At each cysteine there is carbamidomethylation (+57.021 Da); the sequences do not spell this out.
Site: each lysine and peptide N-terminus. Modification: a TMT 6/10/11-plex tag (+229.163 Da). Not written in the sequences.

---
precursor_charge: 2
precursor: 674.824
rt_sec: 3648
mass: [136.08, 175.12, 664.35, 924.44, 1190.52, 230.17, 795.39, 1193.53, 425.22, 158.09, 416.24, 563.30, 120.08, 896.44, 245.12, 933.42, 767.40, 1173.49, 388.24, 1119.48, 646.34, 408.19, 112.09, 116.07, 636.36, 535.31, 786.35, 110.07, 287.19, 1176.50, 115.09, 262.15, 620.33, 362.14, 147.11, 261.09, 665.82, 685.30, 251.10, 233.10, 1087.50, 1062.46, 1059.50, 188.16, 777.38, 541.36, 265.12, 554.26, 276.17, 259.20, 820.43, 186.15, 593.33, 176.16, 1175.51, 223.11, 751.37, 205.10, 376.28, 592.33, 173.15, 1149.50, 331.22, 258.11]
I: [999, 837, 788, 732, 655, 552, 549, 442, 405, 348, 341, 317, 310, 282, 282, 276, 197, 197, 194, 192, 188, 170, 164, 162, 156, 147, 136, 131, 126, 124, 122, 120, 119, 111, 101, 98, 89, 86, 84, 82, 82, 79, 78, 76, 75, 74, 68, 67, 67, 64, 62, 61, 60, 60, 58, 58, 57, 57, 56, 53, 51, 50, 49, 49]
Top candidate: GEFTMEYSR
Assignment confidence: 99%
Molecular formula: C56[13C]4H90N13[15N]O19S
Matched intensity: 75%
Bonds covered: 8 of 8
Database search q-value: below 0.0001
From protein: Elongation factor G, mitochondrial (mEFG1, Q9VM33)
Position in protein: 705-713
Fragment assignments: 112.09: Imm-R-NH3, 120.08: Imm-F, 136.08: Imm-Y, 158.09: y1-NH3, 175.12: y1, 205.10: TM-CO internal, 223.11: YS-CO internal, 230.17: cleaved tag, 233.10: TM internal, 245.12: y2-NH3, 251.10: YS internal, 259.20: a1, 261.09: ME internal, 262.15: y2, 287.19: b1, 362.14: TME internal, 388.24: a2, 408.19: y3-NH3, 416.24: b2, 425.22: y3, 535.31: a3, 554.26: y4, 563.30: b3, 636.36: a4, 646.34: b4-H2O, 664.35: b4, 665.82: prec-H2O++, 685.30: y5, 767.40: a5, 777.38: b5-H2O, 786.35: y6, 795.39: b5, 896.44: a6, 924.44: b6, 933.42: y7, 1059.50: a7, 1062.46: y8, 1087.50: b7

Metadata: Biological source: Drosophila melanogaster. Sample details: extract: iPOND streptavidin pull-down of EdU-labelled nascent chromatin; multiplexed conditions: EdU pulse and thymidine chase replicates. Digest: trypsin. Fragmentation used: HCD.